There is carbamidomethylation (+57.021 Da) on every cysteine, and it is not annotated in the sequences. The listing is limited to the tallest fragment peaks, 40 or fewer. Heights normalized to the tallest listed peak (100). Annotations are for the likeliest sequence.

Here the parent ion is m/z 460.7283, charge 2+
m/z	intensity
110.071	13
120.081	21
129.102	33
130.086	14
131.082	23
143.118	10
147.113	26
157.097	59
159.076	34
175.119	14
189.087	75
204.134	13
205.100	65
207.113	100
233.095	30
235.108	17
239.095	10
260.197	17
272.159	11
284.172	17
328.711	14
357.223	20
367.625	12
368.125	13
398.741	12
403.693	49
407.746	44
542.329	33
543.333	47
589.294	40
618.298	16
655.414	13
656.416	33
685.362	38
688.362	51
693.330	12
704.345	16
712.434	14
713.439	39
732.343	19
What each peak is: {"147.113": "y1+ +K", "204.134": "y2+ +G", "589.294": "y6+", "688.362": "y7+ +V", "233.095": "b2+ +TM", "129.102": "y1-H2O+", "130.086": "y1-NH3+", "205.100": "a2+"}
Leading candidate: TMVGQAEGK
Assignment confidence: 99%
Calculated mass: 919.4433 Da
Bonds covered: 4 of 8
From protein: E3 ubiquitin-protein ligase PEP5 (A0A0F7SH19)
Position in protein: 247-255
Residues the ladder does not order: T1-M2, G4-E7

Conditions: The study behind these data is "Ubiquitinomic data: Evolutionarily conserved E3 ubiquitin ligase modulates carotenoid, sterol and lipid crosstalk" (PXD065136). The sample derives from Phaffia rhodozyma. Sample conditions: strain: CBS 6938; genotype: wild type; material: cells; time: 12 h culture; extract: K-ε-GG ubiquitin remnant peptide enrichment. Proteins were proteolysed with trypsin. Instrument: Q Exactive HF-X (fragmentation by HCD).